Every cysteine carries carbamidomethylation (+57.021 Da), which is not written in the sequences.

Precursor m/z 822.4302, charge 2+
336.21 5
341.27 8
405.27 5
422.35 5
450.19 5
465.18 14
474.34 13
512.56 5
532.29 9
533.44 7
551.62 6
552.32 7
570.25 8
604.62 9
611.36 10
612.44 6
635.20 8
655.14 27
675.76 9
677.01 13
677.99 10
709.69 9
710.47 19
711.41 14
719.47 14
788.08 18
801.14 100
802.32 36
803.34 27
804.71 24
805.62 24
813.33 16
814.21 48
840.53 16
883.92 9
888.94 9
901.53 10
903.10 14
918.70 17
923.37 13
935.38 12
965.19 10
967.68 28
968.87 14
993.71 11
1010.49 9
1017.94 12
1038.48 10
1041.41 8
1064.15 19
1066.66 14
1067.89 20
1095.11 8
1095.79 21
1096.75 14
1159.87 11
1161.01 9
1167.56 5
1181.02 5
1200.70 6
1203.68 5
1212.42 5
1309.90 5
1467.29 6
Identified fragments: 611.36 y5 | 710.47 y6 +V | 967.68 y8 +KE | 1066.66 y9 +V | 655.14 y11 2+ +EI | 719.47 y12 2+ +E | 336.21 b2 +[+43.0058]-YE | 465.18 b3 +E | 405.27 y3-H2O | 1203.68 b10-H2O | 813.33 p-H2O 2+ | 968.87 y8 isotope
Matches:
  [+43.0058]-YEEIVKEVSTYIK	highly likely, 85%
PTMs: carbamylation on the N-terminus
Molecular formula: C75H118N16O25
Precursor error: +0.3 ppm
Share of listed intensity explained: 19%
Cleavages seen: 7 of 12
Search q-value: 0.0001
Order not fixed by the main ion series: K6-E7, S9-K13

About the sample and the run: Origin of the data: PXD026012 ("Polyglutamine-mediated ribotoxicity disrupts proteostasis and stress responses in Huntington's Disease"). The study's record names Homo sapiens and Mus musculus. The study asks how polyglutamine-expanded huntingtin disrupts translation, leading to ribosome pausing, collisions and eIF5A depletion in Huntington's disease models. Proteomics was done on isolated polysomes, including RNase-digested polysomes, and on detergent-resistant aggregate fractions from HD mouse brain and cultured cells. Sample conditions: method: CID, ion trap MS/MS peak list (MaxQuant). Enzyme: trypsin. Fragment m/z values are accurate only to about 0.5.